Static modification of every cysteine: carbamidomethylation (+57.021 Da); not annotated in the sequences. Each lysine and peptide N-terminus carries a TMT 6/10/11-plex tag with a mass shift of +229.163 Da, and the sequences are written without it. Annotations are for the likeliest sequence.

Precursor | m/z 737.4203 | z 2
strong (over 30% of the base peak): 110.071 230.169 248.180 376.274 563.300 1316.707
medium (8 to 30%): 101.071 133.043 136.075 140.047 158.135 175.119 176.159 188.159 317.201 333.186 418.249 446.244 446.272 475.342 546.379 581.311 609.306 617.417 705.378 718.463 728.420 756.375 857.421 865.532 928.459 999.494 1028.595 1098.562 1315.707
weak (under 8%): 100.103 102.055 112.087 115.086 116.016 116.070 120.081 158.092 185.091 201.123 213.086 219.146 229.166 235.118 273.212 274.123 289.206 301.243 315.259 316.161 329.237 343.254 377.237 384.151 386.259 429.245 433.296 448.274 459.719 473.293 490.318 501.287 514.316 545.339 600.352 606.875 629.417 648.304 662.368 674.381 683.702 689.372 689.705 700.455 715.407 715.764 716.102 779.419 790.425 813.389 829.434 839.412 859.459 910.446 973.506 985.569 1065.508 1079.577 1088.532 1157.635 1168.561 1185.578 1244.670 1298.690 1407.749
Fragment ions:
y(1) +K	376.27
y(2) +V	475.34
y(3) +A	546.38
y(4) +A	617.42
y(5) +T	718.46
y(6) +F	865.53
y(7) +Y	1028.60
y(8) +E	1157.64
b(1) +S	317.20
b(2) +E	446.24
b(3) +Y	609.31
b(4) +F	756.38
b(5) +T	857.42
b(6) +A	928.46
b(7) +A	999.49
b(8) +V	1098.56
y(5)-H2O	700.46
b(5)-H2O	839.41
b(6)-H2O	910.45
a(1)	289.21
a(2)	418.25
a(3)	581.31
p-H2O²⁺	728.42
Imm-E	102.06
Imm-F	120.08
Imm-Y	136.08
intact tag	230.17
Call: SEYFTAAVK (prob. 99%)
Molecular formula: C63[13C]8H110N12[15N]2O19
Share of listed intensity explained: 43%
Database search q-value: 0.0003
From protein: Vesicle tethering protein Uso1/P115-like head domain-containing protein (NEMVEDRAFT_v1g181511, A7RSQ0)
Observed mass: 1472.826 Da

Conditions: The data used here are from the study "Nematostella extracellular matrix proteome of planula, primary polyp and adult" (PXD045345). The sample was sourced from Nematostella vectensis. Experimental condition: material: decellularized mesoglea (extracellular matrix). Protein digestion was performed with trypsin. For these measurements the instrument was Q Exactive.